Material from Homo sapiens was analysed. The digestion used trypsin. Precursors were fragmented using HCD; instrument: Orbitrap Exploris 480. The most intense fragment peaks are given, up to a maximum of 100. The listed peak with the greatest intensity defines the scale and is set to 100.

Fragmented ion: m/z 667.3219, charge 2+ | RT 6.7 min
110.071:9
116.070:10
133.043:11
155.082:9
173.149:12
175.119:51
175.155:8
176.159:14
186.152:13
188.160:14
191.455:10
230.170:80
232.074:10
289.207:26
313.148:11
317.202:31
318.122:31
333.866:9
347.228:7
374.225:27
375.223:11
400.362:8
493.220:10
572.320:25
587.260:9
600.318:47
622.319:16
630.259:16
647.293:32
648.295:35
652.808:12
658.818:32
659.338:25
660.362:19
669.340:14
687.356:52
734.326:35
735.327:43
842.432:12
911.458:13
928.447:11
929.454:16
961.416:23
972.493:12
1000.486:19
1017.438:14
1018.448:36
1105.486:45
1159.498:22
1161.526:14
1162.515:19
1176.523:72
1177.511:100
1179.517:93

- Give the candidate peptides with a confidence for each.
    (tmt)-SGPESPGSAC(cam)R (confidence 0.99)

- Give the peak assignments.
  - 175.119: y1
- 493.220: y4
- 647.293: y6
- 734.326: y7
- 1017.438: y10
- 317.202: b1
- 374.225: b2
- 600.318: b4
- 687.356: b5
- 928.447: b8
- 318.122: y2-NH3
- 630.259: y6-NH3
- 669.340: b5-H2O
- 289.207: a1
- 572.320: a4
- 658.818: precursor-NH3²⁺
- 313.148: int(PGSA)
- 133.043: imm. C(cam)
- 230.170: tag ion

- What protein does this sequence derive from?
  Coagulation factor V (F5, P12259), residues 1716 to 1726.